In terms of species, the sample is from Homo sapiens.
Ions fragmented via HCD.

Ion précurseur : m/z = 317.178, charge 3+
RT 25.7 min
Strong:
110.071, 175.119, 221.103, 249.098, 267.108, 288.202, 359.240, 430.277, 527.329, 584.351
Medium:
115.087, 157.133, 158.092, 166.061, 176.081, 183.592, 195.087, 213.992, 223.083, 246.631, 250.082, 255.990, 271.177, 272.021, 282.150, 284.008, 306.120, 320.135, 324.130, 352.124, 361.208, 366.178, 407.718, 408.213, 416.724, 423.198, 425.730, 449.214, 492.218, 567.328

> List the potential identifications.
VEHGPAAIR (prob. 99%)

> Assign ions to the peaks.
| m/z | ion |
|---|---|
| 175.12 | y(1) |
| 288.20 | y(2) |
| 359.24 | y(3) |
| 430.28 | y(4) |
| 527.33 | y(5) |
| 584.35 | y(6) |
| 361.21 | y(7)^2+ |
| 425.73 | y(8)^2+ |
| 366.18 | b(3) |
| 183.59 | b(3)^2+ |
| 423.20 | b(4) |
| 158.09 | y(1)-NH3 |
| 271.18 | y(2)-NH3 |
| 567.33 | y(6)-NH3 |
| 416.72 | y(8)-H2O^2+ |
| 195.09 | int HG |
| 249.10 | int EH-H2O |
| 267.11 | int EH |
| 306.12 | int EHG-H2O |
| 324.13 | int EHG |
| 110.07 | Imm-H |

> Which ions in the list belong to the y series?
y1, y2, y3, y4, y5, y6, y7 and y8.